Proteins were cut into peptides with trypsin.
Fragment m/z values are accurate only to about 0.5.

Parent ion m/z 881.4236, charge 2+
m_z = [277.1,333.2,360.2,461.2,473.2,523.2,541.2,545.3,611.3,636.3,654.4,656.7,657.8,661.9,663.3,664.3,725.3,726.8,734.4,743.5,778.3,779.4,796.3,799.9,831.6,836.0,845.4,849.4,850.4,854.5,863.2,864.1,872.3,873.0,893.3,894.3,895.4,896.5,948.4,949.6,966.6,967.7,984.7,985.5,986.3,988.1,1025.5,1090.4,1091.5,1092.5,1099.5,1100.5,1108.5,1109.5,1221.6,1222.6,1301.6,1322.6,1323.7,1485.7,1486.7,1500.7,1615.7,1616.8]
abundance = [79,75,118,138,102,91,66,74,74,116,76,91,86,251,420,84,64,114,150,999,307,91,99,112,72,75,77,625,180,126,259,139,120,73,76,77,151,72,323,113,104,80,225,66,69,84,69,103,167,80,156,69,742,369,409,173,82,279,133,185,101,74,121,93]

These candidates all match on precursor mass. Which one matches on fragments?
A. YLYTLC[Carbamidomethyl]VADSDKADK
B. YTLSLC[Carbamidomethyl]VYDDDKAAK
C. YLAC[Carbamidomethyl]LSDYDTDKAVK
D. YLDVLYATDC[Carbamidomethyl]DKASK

Option: A; peptide: YLYTLC[Carbamidomethyl]VADSDKADK. The number of matched b and y ions is 22 for A, 2 for B, 7 for C and 6 for D.

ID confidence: 0.99
Fragment annotation: 743.5 y13²⁺, 1108.5 y10, 849.4 y8, 663.3 y6, 1221.6 y11, 1109.5 y10 M+1, 948.4 y9, 778.3 y7, 1322.6 y12, 661.9 y12²⁺, 1485.7 y13, 850.4 y8 M+1, 1222.6 y11 M+1, 1091.5 y10-NH3, 1099.5 b9, 895.4 b7-H2O, 734.4 y13-H2O²⁺, 461.2 y4, 1323.7 y12 M+1, 1615.7 b14, 872.3 p-H2O²⁺, 636.3 b5-H2O, 1090.4 y10-H2O, 1486.7 y13 M+1, 796.3 b6-H2O, 1616.8 b14 M+1, 779.4 y7 M+1, 523.2 b4-H2O, 664.3 y6 M+1, 1301.6 b11, 1092.5 y10-NH3 M+1, 277.1 b2, 654.4 b5, 333.2 y3, 1500.7 b13, 611.3 y11²⁺, 896.5 b7-H2O M+1, 1100.5 b9 M+1, 541.2 b4